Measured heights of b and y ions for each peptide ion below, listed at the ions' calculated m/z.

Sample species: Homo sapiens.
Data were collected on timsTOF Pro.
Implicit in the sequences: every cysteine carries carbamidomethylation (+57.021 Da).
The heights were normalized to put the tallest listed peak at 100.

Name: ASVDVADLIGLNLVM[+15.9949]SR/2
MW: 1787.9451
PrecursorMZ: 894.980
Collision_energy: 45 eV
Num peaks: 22
258.145 14 b(3)+
262.151 11 y(2)+
373.172 94 b(4)+
409.186 49 y(3)+
472.240 39 b(5)+
508.255 37 y(4)+
543.277 34 b(6)+
621.339 18 y(5)+
658.304 42 b(7)+
735.382 44 y(6)+
771.388 20 b(8)+
848.466 26 y(7)+
884.472 27 b(9)+
905.487 61 y(8)+
941.494 22 b(10)+
1018.571 100 y(9)+
1131.655 12 y(10)+
1168.621 13 b(12)+
1246.682 37 y(11)+
1317.719 13 y(12)+
1416.788 17 y(13)+
1531.815 10 y(14)+

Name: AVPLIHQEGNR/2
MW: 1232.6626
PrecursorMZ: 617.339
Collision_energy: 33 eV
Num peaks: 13
268.166 19 b(3)+
289.162 41 y(2)+
346.183 36 y(3)+
381.250 9 b(4)+
475.226 65 y(4)+
494.334 10 b(5)+
603.284 70 y(5)+
740.343 100 y(6)+
759.451 18 b(7)+
853.427 38 y(7)+
888.494 10 b(8)+
966.512 26 y(8)+
1063.564 82 y(9)+

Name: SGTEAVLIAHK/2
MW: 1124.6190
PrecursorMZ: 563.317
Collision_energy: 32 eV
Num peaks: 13
246.108 31 b(3)+
284.172 64 y(2)+
355.209 50 y(3)+
375.151 31 b(4)+
446.188 24 b(5)+
468.293 90 y(4)+
545.257 35 b(6)+
581.377 64 y(5)+
658.341 42 b(7)+
680.445 46 y(6)+
751.482 100 y(7)+
880.525 5 y(8)+
981.573 5 y(9)+

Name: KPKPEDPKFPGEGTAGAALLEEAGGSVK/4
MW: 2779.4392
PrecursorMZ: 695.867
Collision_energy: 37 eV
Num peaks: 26
226.155 54 b(2)+
348.190 51 b(6)++
354.250 95 b(3)+
390.235 48 y(4)+
447.256 71 y(5)+
460.764 58 b(8)++
501.777 42 y(10)++
518.293 100 y(6)+
572.814 59 y(12)++
580.345 40 b(5)+
611.335 63 b(11)++
647.336 48 y(7)+
695.372 56 b(6)+
704.367 100 b(13)++
754.891 54 b(14)++
776.378 71 y(8)+
818.920 35 b(16)++
854.439 50 b(17)++
889.463 67 y(9)+
889.957 67 b(18)++
920.520 35 b(8)+
946.499 66 b(19)++
1002.547 10 y(10)+
1003.041 32 b(20)++
1067.588 40 b(9)+
1165.579 10 y(24)++

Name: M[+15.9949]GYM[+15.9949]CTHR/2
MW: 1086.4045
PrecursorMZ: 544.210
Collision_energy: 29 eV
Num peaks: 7
312.178 84 y(2)+
368.127 75 b(3)+
413.226 56 y(3)+
573.256 100 y(4)+
720.292 99 y(5)+
883.355 53 y(6)+
940.376 79 y(7)+

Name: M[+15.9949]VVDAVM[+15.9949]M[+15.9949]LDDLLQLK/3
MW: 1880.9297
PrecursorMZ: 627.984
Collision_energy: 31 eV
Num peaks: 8
260.197 100 y(2)+
461.206 45 b(4)+
532.244 65 b(5)+
631.312 42 b(6)+
729.451 21 y(6)+
778.347 11 b(7)+
844.477 21 y(7)+
957.562 45 y(8)+

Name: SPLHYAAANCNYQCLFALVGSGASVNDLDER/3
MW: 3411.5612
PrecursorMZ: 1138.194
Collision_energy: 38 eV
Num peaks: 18
419.188 28 y(3)+
761.342 59 y(6)+
825.843 54 b(14)++
860.411 30 y(7)+
881.952 65 y(17)++
955.919 53 b(16)++
991.438 25 b(17)++
1047.980 100 b(18)++
1075.501 20 y(10)+
1097.514 42 b(19)++
1162.533 12 y(11)+
1164.550 34 y(21)++
1169.541 74 b(21)++
1199.526 10 b(11)+
1219.555 47 y(12)+
1233.570 40 b(23)++
1318.623 53 y(13)+
1337.105 77 y(24)++

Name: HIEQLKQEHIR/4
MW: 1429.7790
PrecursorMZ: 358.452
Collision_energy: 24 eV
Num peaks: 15
213.135 85 y(3)++
251.150 39 b(2)+
288.203 35 y(2)+
380.193 24 b(3)+
405.733 100 y(6)++
425.262 66 y(3)+
439.248 7 b(7)++
508.251 77 b(4)+
554.305 71 y(4)+
572.299 40 b(9)++
621.336 21 b(5)+
682.363 68 y(5)+
749.430 13 b(6)+
810.458 6 y(6)+
923.542 30 y(7)+